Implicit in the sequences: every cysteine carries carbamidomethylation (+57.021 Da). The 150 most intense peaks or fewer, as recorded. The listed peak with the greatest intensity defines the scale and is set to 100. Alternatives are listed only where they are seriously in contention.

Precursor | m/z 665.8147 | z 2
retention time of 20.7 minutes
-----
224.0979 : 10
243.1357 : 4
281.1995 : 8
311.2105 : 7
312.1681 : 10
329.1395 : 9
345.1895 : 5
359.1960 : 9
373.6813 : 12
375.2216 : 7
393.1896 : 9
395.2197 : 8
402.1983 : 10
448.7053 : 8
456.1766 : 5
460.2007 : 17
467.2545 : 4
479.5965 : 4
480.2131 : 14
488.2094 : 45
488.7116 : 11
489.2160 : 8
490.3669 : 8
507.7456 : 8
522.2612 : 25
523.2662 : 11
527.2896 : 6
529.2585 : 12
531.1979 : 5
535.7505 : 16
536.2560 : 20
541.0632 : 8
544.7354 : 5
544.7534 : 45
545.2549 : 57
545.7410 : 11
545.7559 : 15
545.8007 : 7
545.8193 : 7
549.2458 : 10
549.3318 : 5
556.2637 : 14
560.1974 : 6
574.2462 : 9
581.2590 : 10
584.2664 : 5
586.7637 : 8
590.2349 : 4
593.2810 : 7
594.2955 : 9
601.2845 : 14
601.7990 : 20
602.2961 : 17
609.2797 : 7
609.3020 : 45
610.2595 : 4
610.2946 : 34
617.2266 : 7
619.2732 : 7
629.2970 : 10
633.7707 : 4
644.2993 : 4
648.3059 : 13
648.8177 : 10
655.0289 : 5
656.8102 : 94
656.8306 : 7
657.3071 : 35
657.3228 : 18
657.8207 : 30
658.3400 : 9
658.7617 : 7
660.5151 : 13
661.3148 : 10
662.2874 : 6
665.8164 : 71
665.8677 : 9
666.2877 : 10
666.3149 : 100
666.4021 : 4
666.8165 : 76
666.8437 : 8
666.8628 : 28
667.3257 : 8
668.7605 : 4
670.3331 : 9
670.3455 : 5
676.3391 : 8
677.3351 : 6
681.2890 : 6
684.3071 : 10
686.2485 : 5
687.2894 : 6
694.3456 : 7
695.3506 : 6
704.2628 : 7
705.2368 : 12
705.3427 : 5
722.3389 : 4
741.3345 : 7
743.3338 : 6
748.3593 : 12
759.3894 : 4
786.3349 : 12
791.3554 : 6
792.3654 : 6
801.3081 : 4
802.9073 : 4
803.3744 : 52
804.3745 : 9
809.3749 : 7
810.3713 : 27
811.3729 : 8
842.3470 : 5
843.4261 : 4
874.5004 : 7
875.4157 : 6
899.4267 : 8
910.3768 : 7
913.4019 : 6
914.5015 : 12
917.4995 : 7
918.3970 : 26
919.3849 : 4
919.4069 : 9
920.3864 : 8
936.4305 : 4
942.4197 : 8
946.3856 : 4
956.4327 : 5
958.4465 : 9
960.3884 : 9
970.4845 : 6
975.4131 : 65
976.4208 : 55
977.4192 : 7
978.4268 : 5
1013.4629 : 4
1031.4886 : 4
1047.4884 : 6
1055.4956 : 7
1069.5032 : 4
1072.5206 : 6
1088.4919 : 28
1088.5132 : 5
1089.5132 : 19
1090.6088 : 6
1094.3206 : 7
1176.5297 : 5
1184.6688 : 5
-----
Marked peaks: y3 +SPR = 359.1960 | y4 +Y = 522.2612 | y5 +S = 609.3020 | y6 2+ +H = 373.6813 | y7 +G = 803.3744 | y7 2+ = 402.1983 | y8 +D = 918.3970 | y9 +G = 975.4131 | y9 2+ = 488.2094 | y10 +L = 1088.4919 | y10 2+ = 544.7534 | y11 2+ +L = 601.2845 | b2 +EL = 243.1357 | b7 = 722.3389 | b8 +S = 809.3749 | y7-NH3 = 786.3349 | y7-H2O 2+ = 393.1896 | y10-H2O 2+ = 535.7505 | y10-NH3 2+ = 536.2560 | b4-H2O = 395.2197 | b8-H2O = 791.3554 | a7 = 694.3456 | parent-H2O 2+ = 656.8102 | parent 2+ = 665.8164 | y9 2+ 13C = 488.7116 | y9 2+ 13C2 = 489.2160 | y4 13C = 523.2662 | y10 2+ 13C = 545.2549 | y10 2+ 13C2 = 545.7559 | parent-H2O 2+ 13C = 657.3071 | parent 2+ 13C = 666.3149 | parent 2+ 13C2 = 666.8165 | a7 13C = 695.3506 | b8-H2O 13C = 792.3654 | y7 13C = 804.3745 | y8 13C = 919.4069 | y9 13C = 976.4208 | y9 13C2 = 977.4192 | y9 13C3 = 978.4268
Call: ELLGDGHSYSPR - 99%
Modifications: none | Formula: C57H87N17O20 | Theoretical neutral mass: 1329.6313 Da | Error: -12.4 ppm | Cleavages seen: 9 of 11 | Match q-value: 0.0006 | Neutral mass: 1329.615 Da

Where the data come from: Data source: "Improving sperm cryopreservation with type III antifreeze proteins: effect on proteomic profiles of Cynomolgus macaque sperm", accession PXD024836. Protease used: trypsin. Mass spectrometer used: timsTOF Pro.